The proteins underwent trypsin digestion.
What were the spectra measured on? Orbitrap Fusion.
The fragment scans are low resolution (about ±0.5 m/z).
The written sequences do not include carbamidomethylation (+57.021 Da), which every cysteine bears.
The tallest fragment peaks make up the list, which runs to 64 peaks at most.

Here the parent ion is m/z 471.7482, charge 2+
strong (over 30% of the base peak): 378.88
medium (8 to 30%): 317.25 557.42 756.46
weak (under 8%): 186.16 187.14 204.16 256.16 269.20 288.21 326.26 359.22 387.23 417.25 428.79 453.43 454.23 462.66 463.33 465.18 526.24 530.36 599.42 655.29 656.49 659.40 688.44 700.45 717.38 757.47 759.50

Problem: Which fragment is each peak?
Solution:
288.21  y2 +IR
417.25  y3 +E
756.46  y6 +PEL
378.88  y6^2
526.24  b5
655.29  b6 +E
256.16  a3
757.47  y6 isotope

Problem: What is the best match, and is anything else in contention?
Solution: DAPELEIR (prob. 0.99)

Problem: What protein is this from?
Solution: Histidine kinase/HSP90-like ATPase domain-containing protein (KP509_31G021500, A0A8T2QW36), residues 161 to 168; it is shared, with other genes numbering 2.

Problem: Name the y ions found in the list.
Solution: y2, y3 and y6.